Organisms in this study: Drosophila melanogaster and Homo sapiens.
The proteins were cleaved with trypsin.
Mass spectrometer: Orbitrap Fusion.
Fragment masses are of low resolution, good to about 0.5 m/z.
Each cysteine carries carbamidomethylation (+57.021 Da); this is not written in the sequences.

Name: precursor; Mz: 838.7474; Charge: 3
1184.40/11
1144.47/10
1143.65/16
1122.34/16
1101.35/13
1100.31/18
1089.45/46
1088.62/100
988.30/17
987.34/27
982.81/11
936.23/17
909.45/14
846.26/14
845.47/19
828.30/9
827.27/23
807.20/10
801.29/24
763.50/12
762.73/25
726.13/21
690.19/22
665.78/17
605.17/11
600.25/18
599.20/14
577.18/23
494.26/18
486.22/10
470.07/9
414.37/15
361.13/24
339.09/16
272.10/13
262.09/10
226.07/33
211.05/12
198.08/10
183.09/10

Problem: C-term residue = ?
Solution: It is arginine (R).

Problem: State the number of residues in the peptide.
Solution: Residues: 21.

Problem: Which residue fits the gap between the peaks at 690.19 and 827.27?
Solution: That is a gap of 137.08, so it matches histidine (H) (residue mass 137.06).

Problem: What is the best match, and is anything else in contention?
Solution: LPQPNFQMLDMVICHLTDVSR - 0.99

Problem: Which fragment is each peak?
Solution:
- a2, 183.09
- b2, 211.05
- y2, 262.09
- b3, 339.09
- y3, 361.13
- y7++, 414.37
- y8++, 494.26
- y5, 577.18
- y10++, 600.25
- y11++, 665.78
- y6, 690.19
- y18+++, 726.13
- y20+++, 801.29
- y7, 827.27
- y7 iso1, 828.30
- y14++, 845.47
- y15++, 909.45
- y16++, 982.81
- y8, 987.34
- y8 iso1, 988.30
- y18++, 1088.62
- y9, 1100.31
- y9 iso1, 1101.35
- y19-H2O++, 1143.65
- b10, 1184.40